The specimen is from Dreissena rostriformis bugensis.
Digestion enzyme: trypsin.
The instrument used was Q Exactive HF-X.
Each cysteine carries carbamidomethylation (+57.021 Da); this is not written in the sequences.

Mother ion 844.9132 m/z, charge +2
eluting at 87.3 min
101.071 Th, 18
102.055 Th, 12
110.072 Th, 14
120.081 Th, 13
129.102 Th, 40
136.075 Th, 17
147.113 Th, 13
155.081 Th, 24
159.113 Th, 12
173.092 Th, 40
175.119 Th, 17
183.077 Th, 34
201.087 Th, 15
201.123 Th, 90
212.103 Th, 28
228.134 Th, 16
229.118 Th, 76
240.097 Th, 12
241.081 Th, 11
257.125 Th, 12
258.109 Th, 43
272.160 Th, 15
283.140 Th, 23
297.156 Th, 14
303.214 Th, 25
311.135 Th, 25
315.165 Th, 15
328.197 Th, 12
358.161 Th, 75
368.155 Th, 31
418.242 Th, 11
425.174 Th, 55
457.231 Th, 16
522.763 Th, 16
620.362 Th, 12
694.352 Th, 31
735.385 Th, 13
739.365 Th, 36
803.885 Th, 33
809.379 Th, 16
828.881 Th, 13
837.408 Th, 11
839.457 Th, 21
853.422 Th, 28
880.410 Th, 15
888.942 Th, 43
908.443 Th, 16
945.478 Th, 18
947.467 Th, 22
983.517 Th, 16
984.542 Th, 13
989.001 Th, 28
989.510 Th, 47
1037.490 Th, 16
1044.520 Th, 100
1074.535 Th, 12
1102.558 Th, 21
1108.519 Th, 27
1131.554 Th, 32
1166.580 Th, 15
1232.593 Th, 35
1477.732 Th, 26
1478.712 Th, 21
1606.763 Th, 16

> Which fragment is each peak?
147.11 [y(1) +K], 620.36 [y(6)], 735.39 [y(7) +D], 947.47 [y(9) +PD], 1044.52 [y(10) +P], 522.76 [y(10)(2+)], 1131.55 [y(11) +S], 1232.59 [y(12) +T], 229.12 [b(2) +DI], 358.16 [b(3) +E], 457.23 [b(4) +V], 129.10 [y(1)-18], 201.12 [a(2)], 102.06 [imm(E)]

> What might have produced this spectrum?
DIEVTSPPDDSVSSLK (99%)
Likely also present: EAGAGGLSIAVEGPSKAEVDFEDRK, charge 3, m/z 844.76; its peaks: 201.09 [b(2)], 258.11 [b(3)], 303.21 [y(2)], 418.24 [y(3)], 694.35 [y(5)], 809.38 [y(6)], 908.44 [y(7)], 1037.49 [y(8)], 1108.52 [y(9)], 1477.73 [y(13)], 1606.76 [y(14)]